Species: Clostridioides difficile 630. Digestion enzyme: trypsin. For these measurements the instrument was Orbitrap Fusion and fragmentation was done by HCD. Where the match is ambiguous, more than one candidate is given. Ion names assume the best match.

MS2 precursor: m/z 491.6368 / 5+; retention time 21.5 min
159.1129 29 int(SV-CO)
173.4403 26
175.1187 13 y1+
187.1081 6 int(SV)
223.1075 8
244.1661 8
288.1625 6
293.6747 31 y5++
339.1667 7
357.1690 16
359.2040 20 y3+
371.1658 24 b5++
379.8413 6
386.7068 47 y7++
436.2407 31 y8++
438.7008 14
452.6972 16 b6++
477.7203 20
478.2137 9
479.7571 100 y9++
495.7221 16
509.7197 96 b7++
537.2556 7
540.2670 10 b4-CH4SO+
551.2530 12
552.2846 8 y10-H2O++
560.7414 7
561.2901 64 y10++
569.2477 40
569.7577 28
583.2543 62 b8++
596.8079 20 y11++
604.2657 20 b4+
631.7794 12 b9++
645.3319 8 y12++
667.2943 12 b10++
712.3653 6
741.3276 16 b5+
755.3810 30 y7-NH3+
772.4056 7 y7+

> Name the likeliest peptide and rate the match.
RYM[+15.9949]HHYNFPAYSVGEARPSR 99%

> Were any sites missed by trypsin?
1, located after R1.

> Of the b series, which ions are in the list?
b4, b5, b6, b7, b8, b9 and b10.

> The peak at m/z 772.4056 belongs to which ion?
m/z 772.4056 is y7+: the last 7 residues (GEARPSR), charge 1+.